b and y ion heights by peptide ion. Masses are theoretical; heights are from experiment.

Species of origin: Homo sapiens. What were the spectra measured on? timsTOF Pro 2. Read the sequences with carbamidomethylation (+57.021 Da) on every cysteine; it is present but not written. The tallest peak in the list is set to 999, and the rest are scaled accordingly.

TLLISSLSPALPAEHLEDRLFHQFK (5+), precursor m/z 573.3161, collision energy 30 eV
	294.181	536 [y2]
	328.223	403 [b3]
	422.240	999 [y3]
	559.299	223 [y4]
	615.371	253 [b6]
	706.367	445 [y5]
	735.386	644 [y11++]
	835.426	813 [y13++]
	883.952	873 [y14++]
	940.494	584 [y15++]
	976.013	361 [y16++]
	1022.557	584 [b19++]
	1219.622	475 [y9]

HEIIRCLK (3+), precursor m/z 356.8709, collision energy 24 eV
	267.109	680 [b2]
	325.193	999 [b5++]
	380.193	722 [b3]
	401.752	409 [y6++]
	405.208	849 [b6++]
	420.228	500 [y3]
	466.273	867 [y7++]
	493.277	686 [b4]
	576.329	283 [y4]
	649.378	325 [b5]
	689.413	415 [y5]
	802.497	608 [y6]
	809.409	277 [b6]

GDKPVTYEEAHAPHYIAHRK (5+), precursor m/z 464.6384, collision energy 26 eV
	394.232	476 [y6++]
	398.203	452 [b4]
	440.273	547 [y3]
	462.762	826 [y7++]
	497.272	773 [b5]
	511.288	856 [y8++]
	511.310	999 [y4]
	546.807	672 [y9++]
	598.320	375 [b6]
	615.336	518 [y10++]
	624.394	523 [y5]
	650.855	529 [y11++]
	715.376	701 [y12++]
	779.897	470 [y13++]
	787.457	541 [y6]
	861.429	297 [y14++]
	924.516	291 [y7]
	961.487	303 [y16++]
	1021.569	202 [y8]
	1092.606	553 [y9]

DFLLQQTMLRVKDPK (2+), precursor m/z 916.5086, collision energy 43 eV
	244.166	999 [y2]
	359.193	428 [y3]
	376.187	724 [b3]
	489.271	224 [b4]
	742.457	326 [y6]
	745.388	377 [b6]
	855.541	316 [y7]
	1087.629	392 [y9]
	1215.688	189 [y10]
	1343.746	321 [y11]
	1456.830	219 [y12]
	1473.825	250 [b12]
	1588.852	464 [b13]

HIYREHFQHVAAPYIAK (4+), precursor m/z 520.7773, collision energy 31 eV
	296.179	715 [y5++]
	331.234	749 [y3]
	418.712	656 [b6++]
	492.246	865 [b7++]
	494.297	842 [y4]
	556.275	999 [b8++]
	591.350	883 [y5]
	624.805	691 [b9++]
	662.387	447 [y6]
	674.339	575 [b10++]
	699.357	430 [b5]
	709.857	883 [b11++]
	733.424	459 [y7]
	745.376	732 [b12++]
	793.902	668 [b13++]
	832.493	331 [y8]
	836.416	378 [b6]
	983.485	424 [b7]
	1111.543	261 [b8]
	1418.708	436 [b11]

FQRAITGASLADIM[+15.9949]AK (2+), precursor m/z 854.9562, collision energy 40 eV
	365.185	728 [y3]
	478.269	999 [y4]
	503.272	576 [b4]
	593.296	361 [y5]
	616.357	708 [b5]
	664.333	923 [y6]
	717.404	673 [b6]
	777.417	666 [y7]
	864.450	389 [y8]
	1231.643	437 [b12]
	1344.727	76 [b13]
	1491.762	416 [b14]
	1562.800	638 [b15]

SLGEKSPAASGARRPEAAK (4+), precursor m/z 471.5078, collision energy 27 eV
	387.187	338 [b4]
	414.246	999 [y7++]
	515.282	446 [y5]
	521.791	183 [y10++]
	557.310	419 [y11++]
	592.828	430 [y12++]
	602.314	612 [b6]
	641.355	827 [y13++]
	684.871	500 [y14++]
	748.918	338 [y15++]

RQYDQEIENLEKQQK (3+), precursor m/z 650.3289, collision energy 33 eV
	403.230	329 [y3]
	410.683	614 [b6++]
	444.251	234 [y7++]
	448.230	382 [b3]
	467.225	276 [b7++]
	508.772	898 [y8++]
	531.325	293 [y4]
	531.746	377 [b8++]
	563.257	293 [b4]
	565.314	326 [y9++]
	629.836	139 [y10++]
	645.310	293 [b10++]
	660.367	341 [y5]
	691.316	288 [b5]
	773.452	290 [y6]
	820.358	999 [b6]
	832.910	308 [y13++]
	837.908	213 [b13++]
	887.495	433 [y7]
	896.939	302 [y14++]
	901.937	258 [b14++]
	933.442	350 [b7]
	1016.537	190 [y8]
	1062.485	181 [b8]
	1176.528	139 [b9]
	1289.612	255 [b10]

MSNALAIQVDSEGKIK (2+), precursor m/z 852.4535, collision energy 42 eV
	333.123	970 [b3]
	388.292	737 [y3]
	404.160	962 [b4]
	517.244	787 [b5]
	574.356	387 [y5]
	588.281	999 [b6]
	661.388	868 [y6]
	701.365	853 [b7]
	776.415	554 [y7]
	829.424	467 [b8]
	875.483	744 [y8]
	928.492	387 [b9]
	1003.542	583 [y9]
	1043.519	80 [b10]
	1116.626	678 [y10]
	1187.663	824 [y11]
	1300.747	561 [y12]
	1371.784	591 [y13]
	1444.710	715 [b14]
	1485.827	270 [y14]

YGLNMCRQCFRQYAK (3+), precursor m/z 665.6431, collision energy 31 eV
	221.092	39 [b2]
	333.190	104 [y5++]
	334.176	175 [b3]
	381.213	147 [y3]
	448.219	225 [b4]
	550.769	88 [y8++]
	628.819	127 [y9++]
	665.373	73 [y5]
	665.778	93 [b10++]
	708.835	323 [y10++]
	743.829	220 [b11++]
	774.355	202 [y11++]
	807.858	125 [b12++]
	812.441	75 [y6]
	831.377	572 [y12++]
	887.919	259 [y13++]
	889.390	104 [b13++]
	895.391	100 [b7]
	916.429	999 [y14++]
	924.908	299 [b14++]
	1100.531	120 [y8]

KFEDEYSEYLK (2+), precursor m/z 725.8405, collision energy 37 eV
	405.213	999 [b3]
	423.260	772 [y3]
	639.335	618 [y5]
	802.398	608 [y6]
	899.378	608 [b7]
	931.441	808 [y7]
	1028.421	699 [b8]
	1046.468	881 [y8]
	1175.510	390 [y9]
	1191.484	436 [b9]
	1304.568	472 [b10]
	1322.579	736 [y10]